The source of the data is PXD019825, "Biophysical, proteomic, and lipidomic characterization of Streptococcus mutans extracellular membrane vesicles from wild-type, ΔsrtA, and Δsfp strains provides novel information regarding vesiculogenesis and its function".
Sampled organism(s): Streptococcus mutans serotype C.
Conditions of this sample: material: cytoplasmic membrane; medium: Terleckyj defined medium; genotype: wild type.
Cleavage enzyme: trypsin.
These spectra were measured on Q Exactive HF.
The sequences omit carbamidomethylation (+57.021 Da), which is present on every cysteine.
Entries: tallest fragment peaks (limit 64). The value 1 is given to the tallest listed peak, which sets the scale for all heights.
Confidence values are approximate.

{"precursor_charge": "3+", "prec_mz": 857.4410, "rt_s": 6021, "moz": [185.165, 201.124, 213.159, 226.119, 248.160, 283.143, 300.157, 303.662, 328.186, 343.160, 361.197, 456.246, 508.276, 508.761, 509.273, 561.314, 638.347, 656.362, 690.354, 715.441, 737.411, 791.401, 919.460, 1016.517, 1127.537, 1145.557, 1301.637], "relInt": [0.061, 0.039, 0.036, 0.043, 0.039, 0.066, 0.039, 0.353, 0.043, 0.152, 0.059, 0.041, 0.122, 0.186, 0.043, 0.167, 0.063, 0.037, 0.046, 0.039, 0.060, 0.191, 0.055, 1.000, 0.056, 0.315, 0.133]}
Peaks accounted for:
361.197 y(2)
561.314 y(4)
690.354 y(5)
791.401 y(6)
919.460 y(7)
1016.517 y(8)
508.761 y(8)++
1145.557 y(9)
1301.637 y(11)
213.159 b(2)
328.186 b(3)
456.246 b(5)
656.362 b(7)
1127.537 y(9)-H2O
638.347 b(7)-H2O
737.411 b(8)-H2O
185.165 a(2)
201.124 int. VT
226.119 int. PQ
300.157 int. LDA
343.160 int. DGAV
Shortlist:
1. VLDGAVTVLDAQSGVEPQTETVWR [0.99]
Mods: none; Molecular formula: C112H180N30O39; Calculated monoisotopic mass: 2569.3024 Da; Intensity explained: 81%; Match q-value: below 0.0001; Species: Streptococcus mutans; Precursor neutral mass: 2569.301 Da; Residues the ladder does not order: V1-L2, G4-A5, V6-T7, V8-S13, G14-V15, T21-V22, W23-R24